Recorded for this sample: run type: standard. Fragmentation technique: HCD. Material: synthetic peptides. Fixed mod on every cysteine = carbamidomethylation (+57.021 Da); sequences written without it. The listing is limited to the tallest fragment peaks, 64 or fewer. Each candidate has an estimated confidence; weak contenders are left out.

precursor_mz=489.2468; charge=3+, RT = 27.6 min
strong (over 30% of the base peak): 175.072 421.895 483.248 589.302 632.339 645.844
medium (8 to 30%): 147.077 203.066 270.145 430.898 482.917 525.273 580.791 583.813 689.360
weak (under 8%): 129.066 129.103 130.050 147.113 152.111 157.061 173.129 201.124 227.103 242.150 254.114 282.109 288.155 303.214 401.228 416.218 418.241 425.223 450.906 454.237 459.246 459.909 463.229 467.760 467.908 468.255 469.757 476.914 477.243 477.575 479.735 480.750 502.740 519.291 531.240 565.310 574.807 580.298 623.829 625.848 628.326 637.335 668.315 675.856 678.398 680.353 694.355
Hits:
  DSPEVHQDLNALK [0.99]
Modified residues: none
Molecular formula: C62H100N18O23
Theoretical neutral mass: 1464.7209 Da
Precursor error: -1.6 ppm
Matched intensity: 46%
Precursor neutral mass: 1464.719 Da
Order not shown by the fragments: Q7-L12
Ions assigned: 632.339 is y11++, 421.895 is y11+++, 483.248 is p-H2O+++, 175.072 is a2, 203.066 is b2, 583.813 is y10++, 519.291 is y9++, 450.906 is y12+++, 469.757 is y8++, 574.807 is y10-H2O++, 147.113 is y1, 463.229 is int. PEVH, 282.109 is b3-H2O, 623.829 is y11-NH3++, 401.228 is y7++, 675.856 is y12++, 129.103 is y1-H2O